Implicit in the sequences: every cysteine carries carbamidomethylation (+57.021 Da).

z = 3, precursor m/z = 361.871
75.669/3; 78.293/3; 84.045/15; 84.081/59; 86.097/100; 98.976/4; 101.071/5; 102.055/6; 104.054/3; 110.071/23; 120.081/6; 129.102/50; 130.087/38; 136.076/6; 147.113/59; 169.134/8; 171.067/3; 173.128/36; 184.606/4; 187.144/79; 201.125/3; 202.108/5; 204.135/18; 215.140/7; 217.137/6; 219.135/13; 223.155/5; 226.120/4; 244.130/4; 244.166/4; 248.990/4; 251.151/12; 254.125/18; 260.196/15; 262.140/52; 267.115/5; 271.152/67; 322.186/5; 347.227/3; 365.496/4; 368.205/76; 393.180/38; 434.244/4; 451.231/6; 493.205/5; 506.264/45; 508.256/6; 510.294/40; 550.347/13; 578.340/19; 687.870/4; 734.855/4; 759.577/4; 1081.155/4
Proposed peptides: {"NRPPILMDK": 0.70, "NRPPLLMDK": 0.30}
I/L variants: identical fragment masses.
Observed mass: 1082.591 Da
Labelled peaks for the leading candidate:
- imm L/I, 86.097
- b3, 368.205
- b2, 271.152
- imm K-NH3, 84.081
- y1, 147.113
- y2, 262.140
- y1-H2O, 129.102
- y4, 506.264
- y3, 393.180
- y1-NH3, 130.087
- b5, 578.340
- b2-NH3, 254.125
- a5, 550.347
- b3 2+, 184.606
- y2-H2O, 244.130
- imm M, 104.054

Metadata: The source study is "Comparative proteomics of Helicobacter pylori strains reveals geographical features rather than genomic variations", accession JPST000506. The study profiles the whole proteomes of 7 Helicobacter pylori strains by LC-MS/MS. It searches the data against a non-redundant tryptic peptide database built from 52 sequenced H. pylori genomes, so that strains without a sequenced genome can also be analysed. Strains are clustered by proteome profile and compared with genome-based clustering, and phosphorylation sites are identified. Experimental condition: organism: Helicobacter pylori. For digestion, trypsin was used.